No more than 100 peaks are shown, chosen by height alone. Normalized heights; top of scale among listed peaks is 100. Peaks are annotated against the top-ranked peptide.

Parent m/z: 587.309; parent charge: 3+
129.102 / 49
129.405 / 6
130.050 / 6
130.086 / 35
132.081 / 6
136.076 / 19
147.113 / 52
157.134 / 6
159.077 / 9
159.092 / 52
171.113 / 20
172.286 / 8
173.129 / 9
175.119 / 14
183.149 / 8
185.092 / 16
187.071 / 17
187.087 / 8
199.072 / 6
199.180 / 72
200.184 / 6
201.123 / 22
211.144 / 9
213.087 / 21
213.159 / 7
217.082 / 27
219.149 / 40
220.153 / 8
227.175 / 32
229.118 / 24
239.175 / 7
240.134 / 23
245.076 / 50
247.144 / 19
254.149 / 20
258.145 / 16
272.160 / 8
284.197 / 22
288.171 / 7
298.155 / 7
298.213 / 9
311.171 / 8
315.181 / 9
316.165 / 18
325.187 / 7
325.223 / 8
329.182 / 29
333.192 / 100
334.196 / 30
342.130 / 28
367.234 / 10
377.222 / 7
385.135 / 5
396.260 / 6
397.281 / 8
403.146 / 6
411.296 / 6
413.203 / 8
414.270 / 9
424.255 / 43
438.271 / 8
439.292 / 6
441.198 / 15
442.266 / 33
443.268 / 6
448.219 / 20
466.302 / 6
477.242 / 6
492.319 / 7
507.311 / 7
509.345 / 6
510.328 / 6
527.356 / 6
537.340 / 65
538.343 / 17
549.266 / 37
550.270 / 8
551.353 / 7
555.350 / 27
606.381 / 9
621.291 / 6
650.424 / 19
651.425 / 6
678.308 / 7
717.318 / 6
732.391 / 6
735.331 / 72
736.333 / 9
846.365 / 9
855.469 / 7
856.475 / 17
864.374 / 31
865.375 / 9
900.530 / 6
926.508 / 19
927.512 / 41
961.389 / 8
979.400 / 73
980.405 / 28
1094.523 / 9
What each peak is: 147.113 (y1), 333.192 (y2), 448.219 (y3), 549.266 (y4), 678.308 (y5), 735.331 (y6), 864.374 (y7), 979.400 (y8), 227.175 (b2), 284.197 (b3), 555.350 (b6), 129.102 (y1-H2O), 130.086 (y1-NH3), 315.181 (y2-H2O), 316.165 (y2-NH3), 717.318 (y6-H2O), 846.365 (y7-H2O), 961.389 (y8-H2O), 367.234 (b4-H2O), 466.302 (b5-H2O), 537.340 (b6-H2O), 650.424 (b7-H2O), 199.180 (a2), 527.356 (a6), 159.077 (int GT), 171.113 (int LG), 173.129 (int TV-CO), 187.071 (int EG), 199.072 (int TD-H2O), 201.123 (int TV), 217.082 (int TD), 229.118 (int ID), 240.134 (int GTV-H2O), 245.076 (int DE), 254.149 (int LGT-H2O), 258.145 (int GTV), 272.160 (int LGT), 298.213 (int ALI), 329.182 (int GTVA), 397.281 (int VALI), 403.146 (int GETD), 159.092 (imm. W), 200.184 (a2 M+1), 334.196 (y2 M+1), 538.343 (b6-H2O M+1), 550.270 (y4 M+1), 651.425 (b7-H2O M+1), 736.333 (y6 M+1), 865.375 (y7 M+1), 980.405 (y8 M+1)
Top hit: ILGTVALIDEGETDWK
Estimated probability: 0.99
Mods: none | Elemental formula: C79H126N18O27 | Matched intensity: 68%

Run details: Cleavage enzyme: trypsin. MS instrument: Q Exactive.